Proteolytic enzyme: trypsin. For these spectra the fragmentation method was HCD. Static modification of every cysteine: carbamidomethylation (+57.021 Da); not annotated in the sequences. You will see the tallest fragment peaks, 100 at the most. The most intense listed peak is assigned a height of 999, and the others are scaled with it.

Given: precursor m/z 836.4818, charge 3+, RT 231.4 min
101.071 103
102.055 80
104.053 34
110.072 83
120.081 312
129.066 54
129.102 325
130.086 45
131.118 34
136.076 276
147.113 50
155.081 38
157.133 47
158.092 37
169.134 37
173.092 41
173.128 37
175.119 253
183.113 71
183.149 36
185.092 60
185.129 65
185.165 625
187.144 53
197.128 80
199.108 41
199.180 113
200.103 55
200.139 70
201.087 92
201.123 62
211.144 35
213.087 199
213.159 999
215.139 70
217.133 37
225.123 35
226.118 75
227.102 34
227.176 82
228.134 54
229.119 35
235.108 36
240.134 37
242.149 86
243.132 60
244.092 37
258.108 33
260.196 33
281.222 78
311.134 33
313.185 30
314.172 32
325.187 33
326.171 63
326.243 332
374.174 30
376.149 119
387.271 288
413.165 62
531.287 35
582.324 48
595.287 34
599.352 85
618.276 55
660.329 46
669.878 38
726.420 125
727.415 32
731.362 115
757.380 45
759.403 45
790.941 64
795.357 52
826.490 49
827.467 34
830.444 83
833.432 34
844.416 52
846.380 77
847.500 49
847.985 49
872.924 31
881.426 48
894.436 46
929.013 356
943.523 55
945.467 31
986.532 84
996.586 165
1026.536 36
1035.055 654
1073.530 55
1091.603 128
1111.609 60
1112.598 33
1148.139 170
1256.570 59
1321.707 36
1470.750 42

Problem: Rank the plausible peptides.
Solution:
* IVILPDYLEIARDGLGGLPDIVR (prob. 99%)

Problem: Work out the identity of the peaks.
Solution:
ion	m/z
immonium E	102.06
immonium Y	136.08
int(IA-CO)	157.13
y1-NH3	158.09
y1	175.12
int(LP-CO)	183.15
int(PD-CO)	185.09
int(IA)	185.13
a2	185.17
int(IL-CO)	199.18
int(DI-CO)	201.12
int(LP)	211.14
int(PD)	213.09
b2	213.16
int(LE-CO)	215.14
int(LE-H2O)	225.12
int(IL)	227.18
int(GLG)	228.13
int(DI)	229.12
int(LE)	243.13
int(EIA)	314.17
int(GGLP)	325.19
int(LPD)	326.17
b3	326.24
int(PDY)	376.15
y3	387.27
y5-NH3	582.32
y5	599.35
int(PDYLE)	618.28
y13++	669.88
y14++	726.42
int(PDYLEI)	731.36
y15++	790.94
y17++	929.01
y18++	986.53
y10	996.59
y19-NH3++	1026.54
y19++	1035.06
y20++	1091.60
y11	1111.61
y21++	1148.14